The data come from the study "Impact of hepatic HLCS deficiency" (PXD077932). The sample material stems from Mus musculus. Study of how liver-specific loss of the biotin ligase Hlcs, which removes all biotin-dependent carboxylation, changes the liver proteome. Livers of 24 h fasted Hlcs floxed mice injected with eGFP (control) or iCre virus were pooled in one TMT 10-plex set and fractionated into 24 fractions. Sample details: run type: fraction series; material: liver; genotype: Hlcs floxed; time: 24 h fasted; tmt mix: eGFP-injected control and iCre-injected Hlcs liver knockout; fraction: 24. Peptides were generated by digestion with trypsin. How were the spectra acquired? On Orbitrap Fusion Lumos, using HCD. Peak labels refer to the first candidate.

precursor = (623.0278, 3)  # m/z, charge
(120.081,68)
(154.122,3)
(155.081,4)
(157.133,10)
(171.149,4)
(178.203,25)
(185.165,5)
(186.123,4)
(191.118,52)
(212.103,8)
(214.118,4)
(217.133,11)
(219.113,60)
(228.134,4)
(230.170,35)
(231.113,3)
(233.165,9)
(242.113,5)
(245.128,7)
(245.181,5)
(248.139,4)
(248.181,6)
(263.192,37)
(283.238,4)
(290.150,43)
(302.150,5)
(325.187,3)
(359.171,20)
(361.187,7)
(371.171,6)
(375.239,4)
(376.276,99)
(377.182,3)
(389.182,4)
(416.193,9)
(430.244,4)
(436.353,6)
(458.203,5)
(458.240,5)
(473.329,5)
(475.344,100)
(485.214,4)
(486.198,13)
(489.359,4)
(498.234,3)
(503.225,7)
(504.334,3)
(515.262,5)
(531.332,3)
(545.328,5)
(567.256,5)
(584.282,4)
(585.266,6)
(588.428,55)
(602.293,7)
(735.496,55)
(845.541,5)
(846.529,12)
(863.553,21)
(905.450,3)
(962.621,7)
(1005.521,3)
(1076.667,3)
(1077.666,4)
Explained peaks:
y_1: 376.28
y_2: 475.34
y_3: 588.43
y_4: 735.50
y_5: 863.55
y_6: 962.62
y_7: 1076.67
b_2: 219.11
b_3: 290.15
b_9: 905.45
y_5-NH3: 846.53
a_2: 191.12
internal-GP: 155.08
internal-NV-CO: 186.12
internal-NV: 214.12
internal-PF-CO: 217.13
internal-VQ: 228.13
internal-SGP: 242.11
internal-PF: 245.13
internal-GPF: 302.15
internal-PFN: 359.17
internal-FNV: 361.19
internal-SGPF: 389.18
internal-GPFN: 416.19
internal-PFNV: 458.24
F immonium: 120.08
intact tag: 230.17
y_7 M+1: 1077.67
Rank 1: AFAISGPFNVQFLVK[TMT6plex] [0.95]
Modified residues: a TMT 6/10/11-plex tag on K15 | Bond coverage: 9 of 14 | Protein's organism: Mus musculus | Measured neutral mass: 1866.062 Da | Residues whose order the peaks leave open: A1-F2, I4-F8